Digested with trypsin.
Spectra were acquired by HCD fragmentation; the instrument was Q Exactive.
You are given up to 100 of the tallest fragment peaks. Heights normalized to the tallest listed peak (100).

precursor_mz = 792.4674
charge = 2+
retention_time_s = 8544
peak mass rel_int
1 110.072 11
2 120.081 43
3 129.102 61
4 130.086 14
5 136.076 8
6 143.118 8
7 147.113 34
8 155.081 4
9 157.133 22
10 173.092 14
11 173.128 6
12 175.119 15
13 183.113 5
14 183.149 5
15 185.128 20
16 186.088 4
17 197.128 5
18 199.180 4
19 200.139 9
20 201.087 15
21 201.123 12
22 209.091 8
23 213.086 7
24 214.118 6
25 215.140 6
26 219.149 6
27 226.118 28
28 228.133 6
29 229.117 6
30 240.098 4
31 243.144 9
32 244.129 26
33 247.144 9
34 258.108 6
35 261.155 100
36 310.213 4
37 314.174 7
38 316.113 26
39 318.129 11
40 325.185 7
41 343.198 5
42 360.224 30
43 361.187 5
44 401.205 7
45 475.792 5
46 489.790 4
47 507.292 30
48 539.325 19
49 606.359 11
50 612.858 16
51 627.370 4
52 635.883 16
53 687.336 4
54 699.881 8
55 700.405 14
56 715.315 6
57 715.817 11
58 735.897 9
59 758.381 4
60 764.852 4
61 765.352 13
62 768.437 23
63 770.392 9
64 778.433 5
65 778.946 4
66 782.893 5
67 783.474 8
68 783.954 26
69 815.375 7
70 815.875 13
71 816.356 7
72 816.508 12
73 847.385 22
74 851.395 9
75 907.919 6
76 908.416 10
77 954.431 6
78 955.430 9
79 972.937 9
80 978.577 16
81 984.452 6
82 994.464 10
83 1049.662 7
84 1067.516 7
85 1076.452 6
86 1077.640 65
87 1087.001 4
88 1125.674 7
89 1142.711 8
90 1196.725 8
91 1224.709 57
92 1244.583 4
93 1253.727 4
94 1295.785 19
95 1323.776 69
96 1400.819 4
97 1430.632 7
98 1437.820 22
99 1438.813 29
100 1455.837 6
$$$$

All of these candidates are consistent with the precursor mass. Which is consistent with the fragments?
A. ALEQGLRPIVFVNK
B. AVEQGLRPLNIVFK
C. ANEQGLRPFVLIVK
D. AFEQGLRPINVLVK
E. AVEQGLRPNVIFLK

Answer: A, ALEQGLRPIVFVNK. The counts of b and y ions that match are 19 for A, 2 for B, 3 for C, 2 for D and 2 for E.

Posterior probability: 0.99
Assigned peaks: imm. F = 120.081, y1-H2O = 129.102, y1-NH3 = 130.086, y1 = 147.113, a2 = 157.133, b2 = 185.128, int(QG) = 186.088, int(VN) = 214.118, int(VF-CO) = 219.149, int(EQ-H2O) = 240.098, y2-H2O = 243.144, y2-NH3 = 244.129, int(VF) = 247.144, int(EQ) = 258.108, y2 = 261.155, int(PIV) = 310.213, b3 = 314.174, y3-NH3 = 343.198, y3 = 360.224, int(FVN) = 361.187, b9^2 = 489.790, y4 = 507.292, b10^2 = 539.325, y5 = 606.359, b11^2 = 612.858, y11-NH3^2 = 627.370, y11^2 = 635.883, y12^2 = 700.405, b7 = 768.437, precursor-NH3^2 = 783.954, b9 = 978.577, b10 = 1077.640, y10-NH3 = 1125.674, y10 = 1142.711, b11 = 1224.709, y11-NH3 = 1253.727, a12 = 1295.785, b12 = 1323.776, b13 = 1437.820, b13 13C = 1438.813